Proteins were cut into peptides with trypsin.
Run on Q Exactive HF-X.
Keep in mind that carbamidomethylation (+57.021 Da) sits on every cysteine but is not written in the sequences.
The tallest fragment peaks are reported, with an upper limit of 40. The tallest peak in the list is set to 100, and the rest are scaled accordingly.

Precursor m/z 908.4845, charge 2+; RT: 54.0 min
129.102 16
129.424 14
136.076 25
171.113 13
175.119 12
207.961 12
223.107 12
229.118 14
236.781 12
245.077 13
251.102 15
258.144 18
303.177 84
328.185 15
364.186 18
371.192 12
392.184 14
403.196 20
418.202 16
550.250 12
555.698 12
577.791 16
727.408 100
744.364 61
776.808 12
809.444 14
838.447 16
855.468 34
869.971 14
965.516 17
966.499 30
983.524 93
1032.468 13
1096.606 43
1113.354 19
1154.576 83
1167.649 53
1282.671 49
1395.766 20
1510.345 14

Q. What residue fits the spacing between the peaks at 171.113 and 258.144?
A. The spacing of 87.031 matches serine (S), whose residue mass is 87.032.

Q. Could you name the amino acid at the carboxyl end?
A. R, that is, arginine.

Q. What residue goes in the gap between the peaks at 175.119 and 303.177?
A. The observed gap, 128.058, agrees with the residue mass of glutamine (Q), 128.059.

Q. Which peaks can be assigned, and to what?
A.
136.076 → imm(Y)
171.113 → b2
175.119 → y1
223.107 → int SY-CO
229.118 → int LD
251.102 → int SY
258.144 → b3
303.177 → y2
328.185 → int VID
364.186 → int SYL
392.184 → int YLD
403.196 → b4-H2O
418.202 → y3
727.408 → y6
838.447 → y7-NH3
855.468 → y7
965.516 → y8-H2O
966.499 → y8-NH3
983.524 → y8
1096.606 → y9
1167.649 → y10
1282.671 → y11
1395.766 → y12

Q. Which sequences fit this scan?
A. AVSYLDAIQQPVIDQR
Match confidence: 99%

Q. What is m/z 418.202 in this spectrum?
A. m/z 418.202 represents y3, namely the last 3 residues (DQR), charge 1+.

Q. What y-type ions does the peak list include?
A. y1, y2, y3, y6, y7, y8, y9, y10, y11 and y12.